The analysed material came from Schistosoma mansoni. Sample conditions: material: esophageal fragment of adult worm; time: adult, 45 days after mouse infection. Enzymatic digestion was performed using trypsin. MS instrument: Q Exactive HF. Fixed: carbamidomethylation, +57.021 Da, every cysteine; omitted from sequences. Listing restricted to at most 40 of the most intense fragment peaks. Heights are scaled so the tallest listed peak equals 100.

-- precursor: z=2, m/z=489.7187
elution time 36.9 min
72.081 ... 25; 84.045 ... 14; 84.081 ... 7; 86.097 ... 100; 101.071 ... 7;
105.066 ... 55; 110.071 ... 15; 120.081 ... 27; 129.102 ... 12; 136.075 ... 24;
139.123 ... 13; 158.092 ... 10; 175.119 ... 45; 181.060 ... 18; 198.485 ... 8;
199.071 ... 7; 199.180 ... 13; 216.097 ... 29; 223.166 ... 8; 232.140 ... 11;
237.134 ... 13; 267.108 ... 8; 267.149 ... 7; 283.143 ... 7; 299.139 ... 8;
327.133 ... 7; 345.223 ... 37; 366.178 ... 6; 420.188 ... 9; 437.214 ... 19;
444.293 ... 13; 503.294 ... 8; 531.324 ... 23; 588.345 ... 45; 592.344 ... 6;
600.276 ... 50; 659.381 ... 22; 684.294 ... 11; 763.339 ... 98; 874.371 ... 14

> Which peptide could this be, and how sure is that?
* SQYYFDR, 99%

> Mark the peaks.
763.339: y5, 600.276: y4, 175.119: y1, 216.097: b2, 120.081: imm(F), 136.075: imm(Y), 437.214: y3, 84.045: imm(Q-NH3), 874.371: y6-NH3, 158.092: y1-NH3, 420.188: y3-NH3, 101.071: imm(Q), 199.071: b2-NH3